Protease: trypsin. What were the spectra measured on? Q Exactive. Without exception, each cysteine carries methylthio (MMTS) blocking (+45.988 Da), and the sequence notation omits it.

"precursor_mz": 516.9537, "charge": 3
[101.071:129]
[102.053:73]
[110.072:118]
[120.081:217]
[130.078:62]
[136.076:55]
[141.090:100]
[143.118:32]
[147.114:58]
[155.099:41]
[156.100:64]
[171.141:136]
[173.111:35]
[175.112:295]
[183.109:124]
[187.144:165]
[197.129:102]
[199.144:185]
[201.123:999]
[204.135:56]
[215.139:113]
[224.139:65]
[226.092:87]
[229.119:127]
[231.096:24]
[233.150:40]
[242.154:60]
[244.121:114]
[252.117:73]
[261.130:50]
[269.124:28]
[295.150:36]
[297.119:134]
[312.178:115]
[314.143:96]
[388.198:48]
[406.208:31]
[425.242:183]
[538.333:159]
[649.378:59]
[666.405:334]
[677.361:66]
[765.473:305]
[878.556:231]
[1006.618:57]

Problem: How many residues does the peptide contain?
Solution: It contains 13 residues.

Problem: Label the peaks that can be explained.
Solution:
y2 312.178
y5 666.405
y6 765.473
y7 878.556
y8 1006.618
b2 229.119
y2-NH3 295.150
y5-NH3 649.378
a2 201.123
internal NAQ 314.143
imm Q 101.071
imm H 110.072

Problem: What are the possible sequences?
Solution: DLENAQLVQILHR
Match confidence: 0.99